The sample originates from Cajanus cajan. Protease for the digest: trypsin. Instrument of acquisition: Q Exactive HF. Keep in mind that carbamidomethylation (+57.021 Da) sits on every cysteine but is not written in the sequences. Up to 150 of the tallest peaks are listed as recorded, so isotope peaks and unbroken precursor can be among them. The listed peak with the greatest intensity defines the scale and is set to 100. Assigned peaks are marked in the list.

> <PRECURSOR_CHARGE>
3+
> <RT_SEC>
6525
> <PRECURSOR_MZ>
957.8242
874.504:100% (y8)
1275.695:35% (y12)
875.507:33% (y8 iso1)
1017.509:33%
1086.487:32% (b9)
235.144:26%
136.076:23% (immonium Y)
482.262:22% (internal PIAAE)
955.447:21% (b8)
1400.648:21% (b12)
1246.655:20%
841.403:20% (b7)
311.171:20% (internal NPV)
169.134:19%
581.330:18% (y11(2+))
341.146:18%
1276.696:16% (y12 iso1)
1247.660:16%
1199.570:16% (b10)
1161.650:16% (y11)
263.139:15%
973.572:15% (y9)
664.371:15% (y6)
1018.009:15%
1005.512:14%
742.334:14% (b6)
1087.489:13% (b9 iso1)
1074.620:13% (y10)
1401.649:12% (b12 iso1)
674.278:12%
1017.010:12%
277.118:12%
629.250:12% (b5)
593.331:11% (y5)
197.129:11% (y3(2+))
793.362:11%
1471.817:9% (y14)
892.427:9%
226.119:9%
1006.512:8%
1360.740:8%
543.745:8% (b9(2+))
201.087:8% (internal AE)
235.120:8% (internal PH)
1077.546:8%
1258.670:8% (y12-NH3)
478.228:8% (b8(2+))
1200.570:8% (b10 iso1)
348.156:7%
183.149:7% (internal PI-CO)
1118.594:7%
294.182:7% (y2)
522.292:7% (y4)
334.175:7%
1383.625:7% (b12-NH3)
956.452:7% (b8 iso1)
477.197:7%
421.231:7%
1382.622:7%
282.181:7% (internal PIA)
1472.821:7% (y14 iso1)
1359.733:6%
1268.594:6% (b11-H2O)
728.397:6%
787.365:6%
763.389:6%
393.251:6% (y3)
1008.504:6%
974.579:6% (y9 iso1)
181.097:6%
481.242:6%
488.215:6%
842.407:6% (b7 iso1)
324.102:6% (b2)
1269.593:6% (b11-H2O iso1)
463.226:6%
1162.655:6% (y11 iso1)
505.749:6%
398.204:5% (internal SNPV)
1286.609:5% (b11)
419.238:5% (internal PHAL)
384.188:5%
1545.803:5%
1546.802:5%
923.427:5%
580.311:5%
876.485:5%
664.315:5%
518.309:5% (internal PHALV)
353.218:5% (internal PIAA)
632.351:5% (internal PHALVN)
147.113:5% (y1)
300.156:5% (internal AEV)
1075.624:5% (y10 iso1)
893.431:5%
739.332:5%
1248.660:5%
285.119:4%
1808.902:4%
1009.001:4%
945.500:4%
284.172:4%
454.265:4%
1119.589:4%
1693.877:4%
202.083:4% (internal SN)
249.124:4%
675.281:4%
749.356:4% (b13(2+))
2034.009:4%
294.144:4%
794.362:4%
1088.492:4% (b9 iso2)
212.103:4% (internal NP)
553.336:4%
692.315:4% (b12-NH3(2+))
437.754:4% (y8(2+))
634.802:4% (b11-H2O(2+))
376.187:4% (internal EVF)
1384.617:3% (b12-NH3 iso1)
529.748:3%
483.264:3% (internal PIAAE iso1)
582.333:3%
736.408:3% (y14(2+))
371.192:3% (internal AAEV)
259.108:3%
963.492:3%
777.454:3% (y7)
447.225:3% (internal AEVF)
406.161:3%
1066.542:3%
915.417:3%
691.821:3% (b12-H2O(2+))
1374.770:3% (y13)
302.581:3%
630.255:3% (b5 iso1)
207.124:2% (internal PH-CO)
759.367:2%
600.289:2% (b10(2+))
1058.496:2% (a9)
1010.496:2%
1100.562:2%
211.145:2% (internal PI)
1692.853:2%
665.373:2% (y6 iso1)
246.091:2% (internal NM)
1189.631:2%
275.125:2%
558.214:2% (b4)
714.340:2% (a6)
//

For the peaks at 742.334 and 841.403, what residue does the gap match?
That is a gap of 99.069, so it matches valine (V) (residue mass 99.068).

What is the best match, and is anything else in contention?
YCPHALVNMISNPVNSTVPIAAEVFK
Estimated confidence: near certain, 99%

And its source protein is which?
Malate dehydrogenase (KK1_014685, A0A151SWU6), residues 135 to 160.

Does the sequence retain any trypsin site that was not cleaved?
Missed sites: 0.

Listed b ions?
b2, b4, b5, b6, b7, b8, b9, b10, b11, b12 and b13.